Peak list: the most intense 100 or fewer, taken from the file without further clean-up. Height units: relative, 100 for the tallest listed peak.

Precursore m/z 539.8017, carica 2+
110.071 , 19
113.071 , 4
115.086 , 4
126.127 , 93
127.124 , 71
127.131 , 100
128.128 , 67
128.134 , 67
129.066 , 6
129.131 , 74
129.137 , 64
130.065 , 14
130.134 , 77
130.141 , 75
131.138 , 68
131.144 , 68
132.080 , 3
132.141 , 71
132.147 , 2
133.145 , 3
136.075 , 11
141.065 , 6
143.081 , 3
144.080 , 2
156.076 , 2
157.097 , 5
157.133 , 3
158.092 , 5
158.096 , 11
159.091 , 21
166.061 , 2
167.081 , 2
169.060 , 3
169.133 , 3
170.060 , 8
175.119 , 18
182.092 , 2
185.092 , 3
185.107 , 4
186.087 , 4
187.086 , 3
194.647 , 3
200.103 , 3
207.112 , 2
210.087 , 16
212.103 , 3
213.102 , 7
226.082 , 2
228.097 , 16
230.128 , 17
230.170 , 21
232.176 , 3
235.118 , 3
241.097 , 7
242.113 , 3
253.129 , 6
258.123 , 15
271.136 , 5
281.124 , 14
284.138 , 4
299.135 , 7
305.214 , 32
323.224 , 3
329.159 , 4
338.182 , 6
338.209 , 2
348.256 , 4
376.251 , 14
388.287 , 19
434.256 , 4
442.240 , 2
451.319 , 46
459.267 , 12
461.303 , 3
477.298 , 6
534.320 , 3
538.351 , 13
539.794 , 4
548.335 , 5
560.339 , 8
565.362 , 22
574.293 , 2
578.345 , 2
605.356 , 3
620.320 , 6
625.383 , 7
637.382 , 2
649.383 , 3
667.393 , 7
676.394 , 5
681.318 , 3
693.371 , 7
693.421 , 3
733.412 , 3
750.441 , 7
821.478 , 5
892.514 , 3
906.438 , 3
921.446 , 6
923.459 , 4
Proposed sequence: WAAGQNK(tmtpro)
Confidence: very high, 99%
Modified residues: a TMTpro tag on K7
Chemical formula: C42[13C]7H76N12[15N]2O13
Matched intensity: 72%
Cleavages seen: 6 of 6
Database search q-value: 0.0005
Source protein: Endothelial differentiation-related factor 1 (Edf1, Q9JMG1)
Protein's organism: Mus musculus
Residues whose order the peaks leave open: none
Peak labels:
- reporter ion, 126.127
- reporter ion, 127.124
- reporter ion, 127.131
- reporter ion, 128.128
- reporter ion, 128.134
- reporter ion, 129.131
- reporter ion, 129.137
- reporter ion, 130.134
- reporter ion, 130.141
- reporter ion, 131.138
- reporter ion, 131.144
- reporter ion, 132.141
- reporter ion, 132.147
- reporter ion, 133.145
- W immonium, 159.091
- int(AAG), 200.103
- a2, 230.128
- b2, 258.123
- intact tag, 305.214
- b3, 329.159
- y1, 451.319
- y2-NH3, 548.335
- y2, 565.362
- y3-NH3, 676.394
- y3, 693.421
- y4-NH3, 733.412
- y4, 750.441
- y5, 821.478
- y6, 892.514

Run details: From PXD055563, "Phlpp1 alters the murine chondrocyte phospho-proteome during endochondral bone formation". Sample from Mus musculus. Proteins were proteolysed with trypsin. Acquired on Orbitrap Fusion Lumos.